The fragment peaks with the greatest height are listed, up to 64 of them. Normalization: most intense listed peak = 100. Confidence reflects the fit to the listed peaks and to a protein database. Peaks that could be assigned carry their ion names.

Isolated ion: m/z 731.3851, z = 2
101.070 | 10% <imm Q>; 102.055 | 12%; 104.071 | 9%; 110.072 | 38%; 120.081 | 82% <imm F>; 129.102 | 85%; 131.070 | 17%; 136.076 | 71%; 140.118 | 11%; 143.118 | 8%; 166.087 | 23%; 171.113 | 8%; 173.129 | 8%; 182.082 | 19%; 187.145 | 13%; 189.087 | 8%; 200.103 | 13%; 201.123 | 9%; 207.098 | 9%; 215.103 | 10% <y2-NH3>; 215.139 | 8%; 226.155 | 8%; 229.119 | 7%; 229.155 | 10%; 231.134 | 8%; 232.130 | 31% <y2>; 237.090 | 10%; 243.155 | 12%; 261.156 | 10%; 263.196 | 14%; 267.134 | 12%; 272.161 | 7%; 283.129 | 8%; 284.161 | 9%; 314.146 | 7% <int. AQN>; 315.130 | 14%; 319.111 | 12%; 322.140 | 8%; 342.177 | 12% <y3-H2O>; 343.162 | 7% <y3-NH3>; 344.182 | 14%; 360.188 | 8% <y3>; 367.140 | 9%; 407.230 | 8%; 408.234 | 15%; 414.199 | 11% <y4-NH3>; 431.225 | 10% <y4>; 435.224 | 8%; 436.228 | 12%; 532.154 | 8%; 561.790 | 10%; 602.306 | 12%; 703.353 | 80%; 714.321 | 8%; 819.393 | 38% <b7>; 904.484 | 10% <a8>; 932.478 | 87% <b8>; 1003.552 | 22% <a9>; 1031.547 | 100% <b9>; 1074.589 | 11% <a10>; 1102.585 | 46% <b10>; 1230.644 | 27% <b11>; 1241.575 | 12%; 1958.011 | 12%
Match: RQGMFAQLVAQNV
Certainty: fairly high
Modifications: none | Error: -0.1 ppm | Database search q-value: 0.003 | From protein: Tumor necrosis factor ligand superfamily member 9 (TNFSF9, P41273) | Protein positions: 88-100 | Measured neutral mass: 1460.756 Da | Stretches of unproven order: R1-Q7, N12-V13

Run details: Organisms in this study: Homo sapiens and Human immunodeficiency virus 1. Experimental condition: strain: CD4.221-C*12:02; material: B lymphoblastoid cells; treatment: HIV-1 NL4-3 PolV472A infection; genotype: virus Pol V472A mutant; time: 3 days post infection; extract: HLA class I peptides (W6/32 immunoprecipitation); fraction: even fraction pool. No digest: the peptides were measured without adding a protease. Source instrument: Q Exactive HF.